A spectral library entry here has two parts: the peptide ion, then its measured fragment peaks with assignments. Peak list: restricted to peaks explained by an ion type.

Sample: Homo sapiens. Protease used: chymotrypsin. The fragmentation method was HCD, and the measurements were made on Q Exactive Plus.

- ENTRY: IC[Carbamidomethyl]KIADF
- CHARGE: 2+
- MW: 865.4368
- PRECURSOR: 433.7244
m/z | 相対強度 | 帰属
---: | ---: | ---:
120.081 | 100 | imm. F
166.086 | 54 | y(1)+
274.122 | 10 | b(2)+
281.114 | 10 | y(2)+
402.216 | 28 | b(3)+
473.254 | 17 | int. C[Carbamidomethyl]KIA
593.329 | 22 | y(5)+
735.348 | 6 | y(6)-H2O+
753.359 | 36 | y(6)+
//
Certainty: very strong

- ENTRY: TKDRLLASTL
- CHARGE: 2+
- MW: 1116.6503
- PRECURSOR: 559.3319
m/z | 相対強度 | 帰属
---: | ---: | ---:
132.102 | 66 | y(1)+
161.092 | 20 | int. ST-CO
171.076 | 15 | int. ST-H2O
185.128 | 10 | int. LA
189.087 | 45 | int. ST
215.139 | 32 | y(2)-H2O+
230.150 | 18 | b(2)+
233.149 | 100 | y(2)+
302.171 | 13 | y(3)-H2O+
320.182 | 10 | y(3)+
364.228 | 10 | b(6)++
399.745 | 28 | b(7)++
434.256 | 18 | b(8)-H2O++
443.262 | 31 | b(8)++
484.779 | 35 | b(9)-H2O++
493.785 | 32 | b(9)++
501.280 | 11 | b(4)+
586.371 | 8 | a(5)+
614.363 | 11 | b(5)+
699.454 | 17 | a(6)+
727.446 | 50 | b(6)+
770.489 | 19 | a(7)+
798.483 | 94 | b(7)+
857.525 | 10 | a(8)+
867.505 | 48 | b(8)-H2O+
885.515 | 58 | b(8)+
888.515 | 54 | y(8)+
958.570 | 11 | a(9)+
968.552 | 24 | b(9)-H2O+
986.564 | 24 | b(9)+
//
Certainty: very strong

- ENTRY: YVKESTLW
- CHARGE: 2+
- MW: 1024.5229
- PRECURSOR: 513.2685
m/z | 相対強度 | 帰属
---: | ---: | ---:
102.055 | 4 | imm. E
136.076 | 66 | imm. Y
159.092 | 36 | imm. W
187.087 | 3 | y(1)-H2O+
205.097 | 100 | y(1)+
235.144 | 50 | a(2)+
263.139 | 8 | b(2)+
300.119 | 9 | int. EST-H2O
318.127 | 5 | int. EST
318.181 | 12 | y(2)+
345.178 | 5 | int. KES
431.213 | 6 | int. ESTL
446.224 | 9 | int. KEST
502.269 | 4 | b(4)-H2O+
520.278 | 11 | b(4)+
607.308 | 4 | b(5)+
690.343 | 12 | b(6)-H2O+
708.356 | 14 | b(6)+
763.399 | 28 | y(6)+
793.445 | 5 | a(7)+
803.429 | 9 | b(7)-H2O+
821.440 | 11 | b(7)+
862.458 | 3 | y(7)+
863.463 | 3 | y(7)+ isotope
//
Certainty: very strong